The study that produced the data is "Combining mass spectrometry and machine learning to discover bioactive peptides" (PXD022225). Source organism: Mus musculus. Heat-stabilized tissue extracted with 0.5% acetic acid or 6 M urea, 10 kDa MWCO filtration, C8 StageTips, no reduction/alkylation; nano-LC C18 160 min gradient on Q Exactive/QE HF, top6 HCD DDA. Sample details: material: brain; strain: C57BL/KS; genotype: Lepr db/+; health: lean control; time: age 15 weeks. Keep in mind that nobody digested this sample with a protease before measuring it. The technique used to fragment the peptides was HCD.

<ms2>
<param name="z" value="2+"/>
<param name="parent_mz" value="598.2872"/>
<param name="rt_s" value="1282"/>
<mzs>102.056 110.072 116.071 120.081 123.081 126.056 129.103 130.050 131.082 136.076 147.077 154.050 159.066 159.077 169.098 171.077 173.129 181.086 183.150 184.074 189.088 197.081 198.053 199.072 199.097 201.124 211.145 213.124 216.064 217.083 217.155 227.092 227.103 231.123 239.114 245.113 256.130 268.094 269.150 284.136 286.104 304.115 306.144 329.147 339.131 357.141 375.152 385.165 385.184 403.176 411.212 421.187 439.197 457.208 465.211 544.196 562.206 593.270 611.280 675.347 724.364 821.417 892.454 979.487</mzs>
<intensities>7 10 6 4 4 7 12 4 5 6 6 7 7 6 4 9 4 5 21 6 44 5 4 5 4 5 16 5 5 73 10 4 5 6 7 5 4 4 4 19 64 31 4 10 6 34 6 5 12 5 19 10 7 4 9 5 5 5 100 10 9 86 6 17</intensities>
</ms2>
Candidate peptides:
  SESAPLPETHQ, 99%
Modified residues: none; Chemical formula: C50H78N14O20; Matched intensity: 77%; Bond coverage: 8 of 10; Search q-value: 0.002; Species: Mus musculus; Measured neutral mass: 1194.560 Da; Residues whose order the peaks leave open: S1-E2, P7-E8
Peak labels:
- 102.056: imm(E)
- 110.072: imm(H)
- 130.050: y1-NH3
- 131.082: internal SA-CO
- 147.077: y1
- 159.077: internal SA
- 169.098: internal AP
- 183.150: internal PL-CO
- 189.088: a2
- 199.072: b2-H2O
- 211.145: internal PL
- 217.083: b2
- 227.103: internal PE
- 239.114: internal TH
- 256.130: internal SAP
- 284.136: y2
- 286.104: b3-H2O
- 304.115: b3
- 306.144: y5++
- 357.141: b4-H2O
- 375.152: b4
- 385.184: y3
- 411.212: y7++
- 465.211: internal PETH
- 593.270: y5-H2O
- 611.280: y5
- 675.347: internal PLPETH
- 724.364: y6
- 821.417: y7
- 892.454: y8
- 979.487: y9